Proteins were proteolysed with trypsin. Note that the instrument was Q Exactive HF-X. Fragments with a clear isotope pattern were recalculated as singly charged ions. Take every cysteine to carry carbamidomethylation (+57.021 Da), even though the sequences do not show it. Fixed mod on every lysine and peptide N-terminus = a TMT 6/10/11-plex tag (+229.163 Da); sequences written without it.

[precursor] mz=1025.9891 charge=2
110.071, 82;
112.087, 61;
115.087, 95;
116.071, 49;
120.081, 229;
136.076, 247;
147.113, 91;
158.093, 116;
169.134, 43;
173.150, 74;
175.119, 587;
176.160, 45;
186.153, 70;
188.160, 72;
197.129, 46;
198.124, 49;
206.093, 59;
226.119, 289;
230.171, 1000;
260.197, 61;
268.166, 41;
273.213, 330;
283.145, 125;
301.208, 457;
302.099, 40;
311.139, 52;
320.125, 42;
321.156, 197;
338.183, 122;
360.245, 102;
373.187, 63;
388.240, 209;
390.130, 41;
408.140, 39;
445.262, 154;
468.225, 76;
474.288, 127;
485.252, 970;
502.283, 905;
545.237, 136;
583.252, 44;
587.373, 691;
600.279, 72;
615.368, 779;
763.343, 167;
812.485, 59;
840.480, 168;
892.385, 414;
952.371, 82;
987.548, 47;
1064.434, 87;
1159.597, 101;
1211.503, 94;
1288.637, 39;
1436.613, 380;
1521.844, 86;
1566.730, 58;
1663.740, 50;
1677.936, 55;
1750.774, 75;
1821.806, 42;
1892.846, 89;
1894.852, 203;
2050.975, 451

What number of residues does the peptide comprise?
Residue count: 16.

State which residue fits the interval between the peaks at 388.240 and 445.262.
The gap is 57.022, which matches glycine (G), residue mass 57.021.

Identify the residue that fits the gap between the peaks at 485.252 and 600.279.
Observed difference: 115.027. Matching residue: aspartate (D). Residue mass: 115.027.

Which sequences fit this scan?
ASGGLPQFGDEYDFYR
How sure: near certain, 99%

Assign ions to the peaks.
230.171 = tag ion | 485.252 = y3 | 502.283 = b4 | 615.368 = b5 | 587.373 = a5 | 175.119 = y1 | 301.208 = b1 | 2050.975 = parent | 892.385 = y6 | 1436.613 = y11 | 273.213 = a1 | 226.119 = internal PQ | 136.076 = imm(Y) | 120.081 = imm(F) | 388.240 = b2 | 321.156 = y2-NH3 | 840.480 = b7 | 763.343 = y5 | 445.262 = b3 | 545.237 = internal PQFGD | 474.288 = a4 | 283.145 = internal FY-CO | 338.183 = y2 | 158.093 = y1-NH3 | 360.245 = a2 | 1159.597 = b10 | 1211.503 = y9 | 1064.434 = y8 | 468.225 = y3-NH3 | 1750.774 = y15 | 600.279 = y4 | 373.187 = internal PQF | 112.087 = imm(R-NH3) | 812.485 = a7 | 1566.730 = b13 | 311.139 = internal FY | 1663.740 = y14 | 198.124 = internal PQ-CO | 987.548 = b8 | 583.252 = y4-NH3 | 320.125 = internal FGD | 390.130 = internal DEY-H2O | 268.166 = internal GLP | 302.099 = internal GDE | 408.140 = internal DEY | 1288.637 = b11